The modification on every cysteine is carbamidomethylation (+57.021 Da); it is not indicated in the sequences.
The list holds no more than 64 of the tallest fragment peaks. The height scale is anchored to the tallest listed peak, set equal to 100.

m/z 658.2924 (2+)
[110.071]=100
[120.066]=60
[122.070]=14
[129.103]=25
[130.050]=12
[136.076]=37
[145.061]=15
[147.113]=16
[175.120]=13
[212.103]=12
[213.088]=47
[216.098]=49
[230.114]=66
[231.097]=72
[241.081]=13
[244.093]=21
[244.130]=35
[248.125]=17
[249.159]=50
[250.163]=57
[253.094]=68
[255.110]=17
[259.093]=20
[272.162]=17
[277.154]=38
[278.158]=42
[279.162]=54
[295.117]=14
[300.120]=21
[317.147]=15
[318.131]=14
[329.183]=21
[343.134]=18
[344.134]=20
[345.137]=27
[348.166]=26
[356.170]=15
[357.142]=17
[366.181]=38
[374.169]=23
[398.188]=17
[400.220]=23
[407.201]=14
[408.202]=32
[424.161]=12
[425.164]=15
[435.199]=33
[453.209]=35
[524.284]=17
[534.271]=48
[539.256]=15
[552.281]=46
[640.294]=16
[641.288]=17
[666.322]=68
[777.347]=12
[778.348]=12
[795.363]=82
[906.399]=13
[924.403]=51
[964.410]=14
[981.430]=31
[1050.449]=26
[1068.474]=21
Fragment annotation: 110.071 is imm. H, 120.066 is y1, 145.061 is int. GS, 216.098 is int. SQ, 230.114 is y2-H2O, 231.097 is y2-NH3, 241.081 is int. EE-H2O, 244.093 is int. NE, 248.125 is y2, 253.094 is b2, 259.093 is int. EE, 317.147 is y3-H2O, 318.131 is y3-NH3, 348.166 is b3-H2O, 366.181 is b3, 374.169 is y4-H2O, 398.188 is b7^2, 435.199 is b4-H2O, 453.209 is b4, 524.284 is a5, 534.271 is b5-H2O, 552.281 is b5, 666.322 is b6, 777.347 is b7-H2O, 778.348 is b7-NH3, 795.363 is b7, 906.399 is b8-H2O, 924.403 is b8, 964.410 is b9-NH3, 981.430 is b9, 1050.449 is b10-H2O, 1068.474 is b10
Top candidate: HDLSVNEEGSQT
Probability correct: 99%
Calculated monoisotopic mass: 1314.5688 Da
Mass error: +1.1 ppm
Intensity explained: 59%
Source protein: Elastase 3 like isoform X1 (ela3l, A0A8M9QDY3)
Residues: 88-99
Protein's organism: Danio rerio
Specificity: one end was not made by the enzyme
Residues the ladder does not order: H1-D2

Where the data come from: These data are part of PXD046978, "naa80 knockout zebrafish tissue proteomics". Origin (species): Danio rerio. The sample: material: gut; genotype: wild type. enzyme=trypsin. Tandem mass spectra were obtained on Orbitrap Exploris 480 by means of HCD fragmentation.